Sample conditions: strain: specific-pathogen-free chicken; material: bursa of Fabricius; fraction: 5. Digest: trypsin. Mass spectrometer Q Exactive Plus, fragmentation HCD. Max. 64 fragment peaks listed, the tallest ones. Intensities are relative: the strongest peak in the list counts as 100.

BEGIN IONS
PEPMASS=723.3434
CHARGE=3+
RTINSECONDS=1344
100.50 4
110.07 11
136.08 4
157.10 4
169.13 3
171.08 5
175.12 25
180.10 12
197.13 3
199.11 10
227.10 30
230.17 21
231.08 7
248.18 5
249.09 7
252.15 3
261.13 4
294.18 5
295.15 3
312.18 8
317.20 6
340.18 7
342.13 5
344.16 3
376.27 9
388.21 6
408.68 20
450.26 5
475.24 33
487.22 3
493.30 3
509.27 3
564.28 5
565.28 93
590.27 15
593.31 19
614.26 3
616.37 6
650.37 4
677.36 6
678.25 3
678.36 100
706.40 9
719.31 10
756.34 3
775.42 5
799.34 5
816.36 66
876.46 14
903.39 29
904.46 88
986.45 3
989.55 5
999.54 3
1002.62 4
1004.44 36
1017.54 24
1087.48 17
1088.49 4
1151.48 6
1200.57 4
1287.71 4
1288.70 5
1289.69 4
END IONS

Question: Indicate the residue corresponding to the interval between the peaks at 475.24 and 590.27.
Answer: The separation is 115.03, consistent with aspartate (D) at residue mass 115.03.

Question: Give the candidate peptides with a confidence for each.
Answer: [TMT6plex]-GYDLPELM[Oxidation]TSPEDYHR
Est. probability: 99%

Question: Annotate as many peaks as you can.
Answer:
* 175.12 = y1
* 312.18 = y2
* 475.24 = y3
* 590.27 = y4
* 719.31 = y5
* 816.36 = y6
* 408.68 = y6(2+)
* 903.39 = y7
* 1004.44 = y8
* 1151.48 = y9
* 450.26 = b2
* 565.28 = b3
* 678.36 = b4
* 775.42 = b5
* 904.46 = b6
* 1017.54 = b7
* 295.15 = y2-NH3
* 799.34 = y6-NH3
* 1087.48 = y9-CH4SO
* 1200.57 = y10-CH4SO
* 999.54 = b7-H2O
* 650.37 = a4
* 876.46 = a6
* 989.55 = a7
* 199.11 = internal PE-CO
* 227.10 = internal PE
* 231.08 = internal M[Oxidation]T-H2O
* 249.09 = internal M[Oxidation]T
* 261.13 = internal LM[Oxidation]
* 340.18 = internal LPE
* 342.13 = internal PED
* 487.22 = internal PELM[Oxidation]
* 110.07 = imm H
* 136.08 = imm Y
* 230.17 = tag ion

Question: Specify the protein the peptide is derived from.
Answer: Interferon regulatory factor 4 (IRF4, A0A8V0Y4X6), residues 421 to 436 (shared; other genes: 1).